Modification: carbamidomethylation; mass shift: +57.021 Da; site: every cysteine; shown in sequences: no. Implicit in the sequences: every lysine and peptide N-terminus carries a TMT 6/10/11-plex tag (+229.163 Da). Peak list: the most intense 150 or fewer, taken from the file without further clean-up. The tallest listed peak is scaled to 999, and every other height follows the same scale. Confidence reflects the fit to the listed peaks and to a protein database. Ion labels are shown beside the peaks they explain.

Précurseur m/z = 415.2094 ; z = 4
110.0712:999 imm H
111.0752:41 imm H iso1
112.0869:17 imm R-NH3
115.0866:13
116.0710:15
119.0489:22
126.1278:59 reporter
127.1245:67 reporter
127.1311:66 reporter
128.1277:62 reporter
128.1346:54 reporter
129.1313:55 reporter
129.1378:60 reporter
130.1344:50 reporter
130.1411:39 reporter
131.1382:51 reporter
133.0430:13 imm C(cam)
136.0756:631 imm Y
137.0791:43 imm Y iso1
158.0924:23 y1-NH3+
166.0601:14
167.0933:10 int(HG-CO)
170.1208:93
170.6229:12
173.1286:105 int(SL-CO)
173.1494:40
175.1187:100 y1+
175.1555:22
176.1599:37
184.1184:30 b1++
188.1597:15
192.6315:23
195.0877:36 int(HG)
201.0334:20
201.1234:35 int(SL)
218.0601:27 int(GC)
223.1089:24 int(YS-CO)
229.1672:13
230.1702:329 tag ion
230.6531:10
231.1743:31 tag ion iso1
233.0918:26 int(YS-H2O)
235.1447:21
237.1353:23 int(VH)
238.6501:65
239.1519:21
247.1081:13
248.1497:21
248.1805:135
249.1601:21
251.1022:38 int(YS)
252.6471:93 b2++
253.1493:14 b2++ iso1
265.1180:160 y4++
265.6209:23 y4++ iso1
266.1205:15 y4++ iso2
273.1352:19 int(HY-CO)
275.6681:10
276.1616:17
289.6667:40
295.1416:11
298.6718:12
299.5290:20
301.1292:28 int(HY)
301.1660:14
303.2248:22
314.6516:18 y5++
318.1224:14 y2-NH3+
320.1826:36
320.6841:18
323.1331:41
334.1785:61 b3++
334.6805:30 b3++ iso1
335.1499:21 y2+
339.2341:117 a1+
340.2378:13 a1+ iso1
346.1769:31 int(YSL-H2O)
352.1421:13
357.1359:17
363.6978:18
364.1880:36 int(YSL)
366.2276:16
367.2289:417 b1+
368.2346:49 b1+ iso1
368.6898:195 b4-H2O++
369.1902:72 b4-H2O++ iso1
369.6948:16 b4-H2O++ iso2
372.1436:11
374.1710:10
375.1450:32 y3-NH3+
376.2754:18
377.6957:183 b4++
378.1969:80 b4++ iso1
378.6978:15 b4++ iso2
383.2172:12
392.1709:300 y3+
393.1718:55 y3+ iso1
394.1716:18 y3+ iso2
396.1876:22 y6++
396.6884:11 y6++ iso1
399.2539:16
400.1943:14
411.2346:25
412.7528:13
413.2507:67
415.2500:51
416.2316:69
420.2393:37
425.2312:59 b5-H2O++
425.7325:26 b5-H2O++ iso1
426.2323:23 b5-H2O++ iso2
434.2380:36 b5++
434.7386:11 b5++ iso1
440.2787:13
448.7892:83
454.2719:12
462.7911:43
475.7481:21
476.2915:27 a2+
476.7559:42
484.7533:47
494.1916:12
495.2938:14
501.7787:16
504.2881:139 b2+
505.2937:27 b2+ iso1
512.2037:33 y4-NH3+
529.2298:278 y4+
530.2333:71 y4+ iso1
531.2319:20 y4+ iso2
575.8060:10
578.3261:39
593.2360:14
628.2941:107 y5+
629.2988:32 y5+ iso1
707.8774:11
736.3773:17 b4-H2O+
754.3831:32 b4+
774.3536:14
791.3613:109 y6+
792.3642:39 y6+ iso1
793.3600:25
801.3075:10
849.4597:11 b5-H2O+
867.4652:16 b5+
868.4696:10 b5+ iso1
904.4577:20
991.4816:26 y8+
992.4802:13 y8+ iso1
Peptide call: HHYSLYVHGCR
Certainty: 99%
Matched intensity: 79% | Bonds covered: 10 of 10 | Protein's organism: Homo sapiens | Measured neutral mass: 1656.808 Da | Residues whose order the peaks leave open: none

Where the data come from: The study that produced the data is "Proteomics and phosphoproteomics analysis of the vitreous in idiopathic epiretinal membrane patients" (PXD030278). Sample species: Homo sapiens. Sample details: material: vitreous humor. Proteins were subjected to digestion with trypsin. The peptide ions were fragmented by HCD; the mass spectrometer was Orbitrap Exploris 480.